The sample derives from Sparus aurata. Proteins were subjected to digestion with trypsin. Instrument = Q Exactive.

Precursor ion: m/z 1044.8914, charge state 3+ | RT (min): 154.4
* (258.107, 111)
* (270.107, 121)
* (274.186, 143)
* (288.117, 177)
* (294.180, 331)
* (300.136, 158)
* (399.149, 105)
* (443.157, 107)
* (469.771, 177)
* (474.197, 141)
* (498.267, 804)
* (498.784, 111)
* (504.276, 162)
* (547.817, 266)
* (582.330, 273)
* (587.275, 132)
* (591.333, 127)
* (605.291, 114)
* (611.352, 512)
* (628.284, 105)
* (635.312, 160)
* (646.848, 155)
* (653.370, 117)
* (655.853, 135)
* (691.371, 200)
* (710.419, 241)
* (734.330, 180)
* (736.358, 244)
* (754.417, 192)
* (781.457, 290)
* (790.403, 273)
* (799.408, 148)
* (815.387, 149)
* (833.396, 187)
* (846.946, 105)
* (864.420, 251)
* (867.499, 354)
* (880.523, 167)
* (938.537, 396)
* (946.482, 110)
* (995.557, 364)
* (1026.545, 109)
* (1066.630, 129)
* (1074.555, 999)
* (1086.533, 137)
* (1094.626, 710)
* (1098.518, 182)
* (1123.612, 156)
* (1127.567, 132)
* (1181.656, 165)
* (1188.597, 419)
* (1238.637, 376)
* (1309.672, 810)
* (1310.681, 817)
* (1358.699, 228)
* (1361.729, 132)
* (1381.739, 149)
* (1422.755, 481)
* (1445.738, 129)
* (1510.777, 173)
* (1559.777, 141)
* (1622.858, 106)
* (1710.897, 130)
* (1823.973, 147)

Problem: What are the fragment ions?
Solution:
y2	294.180
y4	498.267
y5	611.352
y6	710.419
y7	781.457
y8	880.523
y10	1123.612
y11	1238.637
y12	1309.672
y13	1422.755
y15	1622.858
b6	582.330
b7	653.370
b8	754.417
b9	867.499
b10	938.537
b10²⁺	469.771
b11	995.557
b12	1094.626
b12²⁺	547.817
b13	1181.656
b13²⁺	591.333
b14²⁺	655.853
b15	1381.739
b15²⁺	691.371
b16	1510.777
b17²⁺	799.408
b18	1710.897
b19	1823.973
b14-H2O²⁺	646.848
b17-H2O²⁺	790.403
b18-H2O²⁺	846.946
a12	1066.630
int(SEA-H2O)	270.107
int(SEA)	288.117
y12 13C	1310.681

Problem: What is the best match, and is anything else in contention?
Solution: {"RTGPAVATLAGVSEAESLIADNEVAVIGFFK": "99%"}

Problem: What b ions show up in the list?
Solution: b6, b7, b8, b9, b10, b11, b12, b13, b14, b15, b16, b17, b18 and b19.

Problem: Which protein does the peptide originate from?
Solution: Protein disulfide-isomerase (P4HB, A0A671TNP4), residues 130 to 160.

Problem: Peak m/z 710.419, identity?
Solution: At m/z 710.419 the ion is y6, which denotes the last 6 residues (VIGFFK), charge 1+.

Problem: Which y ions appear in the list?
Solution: y2, y4, y5, y6, y7, y8, y10, y11, y12, y13 and y15.